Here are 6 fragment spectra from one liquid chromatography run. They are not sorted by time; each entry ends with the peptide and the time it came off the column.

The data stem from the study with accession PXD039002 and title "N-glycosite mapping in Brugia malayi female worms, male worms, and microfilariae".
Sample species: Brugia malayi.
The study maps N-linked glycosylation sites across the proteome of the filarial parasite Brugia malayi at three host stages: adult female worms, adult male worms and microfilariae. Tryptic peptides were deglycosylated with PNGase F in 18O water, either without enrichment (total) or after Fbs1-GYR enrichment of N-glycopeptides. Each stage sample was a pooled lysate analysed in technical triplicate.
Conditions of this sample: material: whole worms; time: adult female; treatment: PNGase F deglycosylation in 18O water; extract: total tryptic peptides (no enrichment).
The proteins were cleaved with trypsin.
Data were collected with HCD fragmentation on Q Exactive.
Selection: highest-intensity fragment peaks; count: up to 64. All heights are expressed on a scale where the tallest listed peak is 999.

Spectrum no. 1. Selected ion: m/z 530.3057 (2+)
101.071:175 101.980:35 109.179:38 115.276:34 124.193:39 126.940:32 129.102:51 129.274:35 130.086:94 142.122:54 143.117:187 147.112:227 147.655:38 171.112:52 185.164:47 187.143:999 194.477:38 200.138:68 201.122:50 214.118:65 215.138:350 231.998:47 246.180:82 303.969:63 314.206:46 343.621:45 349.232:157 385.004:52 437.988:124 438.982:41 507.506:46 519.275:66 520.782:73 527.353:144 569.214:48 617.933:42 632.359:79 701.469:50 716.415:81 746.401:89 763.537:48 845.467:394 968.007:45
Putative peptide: TIVNLSDAVK
Match confidence: very strong
Peak identities: y1-H2O 129.102, y1-NH3 130.086, int AV-CO 143.117, y1 147.112, int AV 171.112, a2 187.143, int LS 201.122, int VN 214.118, b2 215.138, y2 246.180, b3 314.206, y5 519.275, y6 632.359, y7 746.401, y8 845.467
RT: 59.3 min

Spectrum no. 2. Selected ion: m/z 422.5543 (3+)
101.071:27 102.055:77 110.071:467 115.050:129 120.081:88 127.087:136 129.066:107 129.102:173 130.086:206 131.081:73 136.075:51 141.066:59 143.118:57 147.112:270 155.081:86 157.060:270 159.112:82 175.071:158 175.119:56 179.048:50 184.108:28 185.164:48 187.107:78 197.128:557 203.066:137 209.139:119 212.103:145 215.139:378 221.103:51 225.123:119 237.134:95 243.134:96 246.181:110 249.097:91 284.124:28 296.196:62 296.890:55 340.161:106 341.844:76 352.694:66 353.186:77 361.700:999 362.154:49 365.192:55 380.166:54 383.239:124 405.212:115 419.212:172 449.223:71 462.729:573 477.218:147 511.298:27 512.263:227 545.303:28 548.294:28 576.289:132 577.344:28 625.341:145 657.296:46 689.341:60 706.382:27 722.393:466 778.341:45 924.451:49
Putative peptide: ELVSDPNQHVK
Match confidence: very strong
Peak identities: imm. Q 101.071, a1 102.055, imm. H 110.071, y1-H2O 129.102, y1-NH3 130.086, y1 147.112, int VS-CO 159.112, int SD-CO 175.071, int PN-CO 184.108, int VS 187.107, int SD 203.066, int HV-CO 209.139, int PN 212.103, a2 215.139, b2-H2O 225.123, int HV 237.134, b2 243.134, y2 246.181, int PNQ 340.161, y9³⁺ 341.844, y6-NH3²⁺ 353.186, y6²⁺ 361.700, int QHV 365.192, int NQH 380.166, y3 383.239, y7²⁺ 419.212, y8²⁺ 462.729, int PNQH 477.218, y4 511.298, y9²⁺ 512.263, int PNQHV 576.289, y5 625.341, y6 722.393, y8 924.451
RT: 28.9 min

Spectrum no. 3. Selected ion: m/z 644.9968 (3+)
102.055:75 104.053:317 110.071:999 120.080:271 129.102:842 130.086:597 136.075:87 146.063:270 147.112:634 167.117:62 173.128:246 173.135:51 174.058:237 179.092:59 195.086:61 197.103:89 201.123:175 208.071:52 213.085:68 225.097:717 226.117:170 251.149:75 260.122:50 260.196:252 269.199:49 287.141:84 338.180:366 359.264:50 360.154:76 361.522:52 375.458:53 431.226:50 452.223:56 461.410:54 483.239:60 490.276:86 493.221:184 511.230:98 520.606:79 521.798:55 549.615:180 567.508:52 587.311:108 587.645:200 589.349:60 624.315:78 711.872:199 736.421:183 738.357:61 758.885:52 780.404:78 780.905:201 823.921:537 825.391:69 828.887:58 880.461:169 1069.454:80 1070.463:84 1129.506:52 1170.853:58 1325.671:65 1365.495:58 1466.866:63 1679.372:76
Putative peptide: [+42.0106]-MISHINSEDKFETVLK
Match confidence: very strong
Peak identities: imm. E 102.055, imm. M 104.053, imm. H 110.071, imm. F 120.080, y1-H2O 129.102, y1-NH3 130.086, a1 146.063, y1 147.112, int IS-CO 173.128, b1 174.058, int SH-CO 197.103, int IS 201.123, int SH 225.097, int HI 251.149, y2 260.196, b2 287.141, int ISH 338.180, y3 359.264, int SHIN 452.223, a4 483.239, y8²⁺ 490.276, b4-H2O 493.221, b4 511.230, y13³⁺ 520.606, y14³⁺ 549.615, y15³⁺ 587.311, y15³⁺ isotope 587.645, y5 589.349, b5 624.315, y12²⁺ 711.872, y6 736.421, b6 738.357, y13²⁺ 780.404, y14²⁺ 823.921, b7 825.391, b14-NH3²⁺ 828.887, y15²⁺ 880.461, b9 1069.454, b9 isotope 1070.463
RT: 78.8 min

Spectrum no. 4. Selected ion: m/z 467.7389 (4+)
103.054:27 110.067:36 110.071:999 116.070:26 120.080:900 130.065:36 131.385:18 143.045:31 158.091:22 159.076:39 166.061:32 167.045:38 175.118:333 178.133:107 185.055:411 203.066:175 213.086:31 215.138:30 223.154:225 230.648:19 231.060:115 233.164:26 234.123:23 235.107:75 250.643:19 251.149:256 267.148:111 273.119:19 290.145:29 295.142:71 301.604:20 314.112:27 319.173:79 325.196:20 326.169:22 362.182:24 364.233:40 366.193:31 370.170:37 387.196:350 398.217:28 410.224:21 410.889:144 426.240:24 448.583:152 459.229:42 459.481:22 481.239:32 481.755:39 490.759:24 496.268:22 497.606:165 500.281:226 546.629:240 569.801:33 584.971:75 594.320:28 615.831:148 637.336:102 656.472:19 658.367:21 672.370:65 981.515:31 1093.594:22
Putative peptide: DDFFIHIETIHLPDR
Match confidence: very strong
Peak identities: imm. H 110.071, imm. F 120.080, y1-NH3 158.091, y1 175.118, a2 203.066, int PD 213.086, int TI 215.138, int IH-CO 223.154, b2 231.060, y4²⁺ 250.643, int IH 251.149, int FF-CO 267.148, y2-NH3 273.119, y2 290.145, int FF 295.142, y5²⁺ 319.173, int LPD 326.169, int IHI 364.233, y3-NH3 370.170, y3 387.196, int FIH 398.217, y13⁴⁺ 410.224, y10³⁺ 410.889, y7²⁺ 426.240, y11³⁺ 448.583, int HIET 481.239, y8-H2O²⁺ 481.755, y8²⁺ 490.759, y12³⁺ 497.606, y4 500.281, y13³⁺ 546.629, y14³⁺ 584.971, y10²⁺ 615.831, y5 637.336, y11²⁺ 672.370, y9 1093.594
RT: 98.5 min

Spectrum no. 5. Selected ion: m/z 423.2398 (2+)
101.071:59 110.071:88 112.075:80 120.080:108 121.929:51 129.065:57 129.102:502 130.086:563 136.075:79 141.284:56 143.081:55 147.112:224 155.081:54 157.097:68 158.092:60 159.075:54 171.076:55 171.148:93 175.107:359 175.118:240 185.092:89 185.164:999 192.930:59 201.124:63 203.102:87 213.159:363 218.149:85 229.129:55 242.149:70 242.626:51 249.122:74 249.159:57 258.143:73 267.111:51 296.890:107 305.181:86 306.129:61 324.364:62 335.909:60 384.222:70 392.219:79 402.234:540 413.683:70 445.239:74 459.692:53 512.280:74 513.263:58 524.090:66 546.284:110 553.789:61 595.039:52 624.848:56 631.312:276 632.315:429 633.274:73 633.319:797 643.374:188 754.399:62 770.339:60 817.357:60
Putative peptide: TTLQPSAK
Match confidence: very strong
Peak identities: imm. Q 101.071, y1-H2O 129.102, y1-NH3 130.086, y1 147.112, a2 175.107, b2-H2O 185.092, y2-NH3 201.124, b2 203.102, y2 218.149, y3 305.181, y4-H2O 384.222, y4 402.234, y5-H2O 512.280, y5-NH3 513.263, y6 643.374
RT: 20.1 min

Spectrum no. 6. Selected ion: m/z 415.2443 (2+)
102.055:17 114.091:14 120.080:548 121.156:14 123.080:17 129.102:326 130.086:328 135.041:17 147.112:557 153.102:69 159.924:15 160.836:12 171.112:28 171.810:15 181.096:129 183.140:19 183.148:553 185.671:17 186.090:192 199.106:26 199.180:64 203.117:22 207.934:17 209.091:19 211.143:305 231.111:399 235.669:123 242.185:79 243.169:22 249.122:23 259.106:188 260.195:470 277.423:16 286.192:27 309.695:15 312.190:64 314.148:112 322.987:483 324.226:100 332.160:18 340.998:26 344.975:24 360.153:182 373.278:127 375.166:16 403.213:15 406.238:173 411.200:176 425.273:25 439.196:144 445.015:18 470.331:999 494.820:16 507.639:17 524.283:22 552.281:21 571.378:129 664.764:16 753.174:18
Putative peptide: [-17.0265]-QFTPILK
Match confidence: very strong
Peak identities: imm. F 120.080, y1-H2O 129.102, y1-NH3 130.086, y1 147.112, int TP-CO 171.112, int TP-H2O 181.096, int PI-CO 183.148, int TP 199.106, int PI 211.143, a2 231.111, y4²⁺ 235.669, y2-H2O 242.185, y2-NH3 243.169, int FT 249.122, b2 259.106, y2 260.195, y5²⁺ 286.192, int TPI 312.190, int PIL 324.226, a3 332.160, b3 360.153, y3 373.278, precursor-H2O²⁺ 406.238, int TPIL 425.273, b4-H2O 439.196, y4 470.331, b5-H2O 552.281, y5 571.378
RT: 85.1 min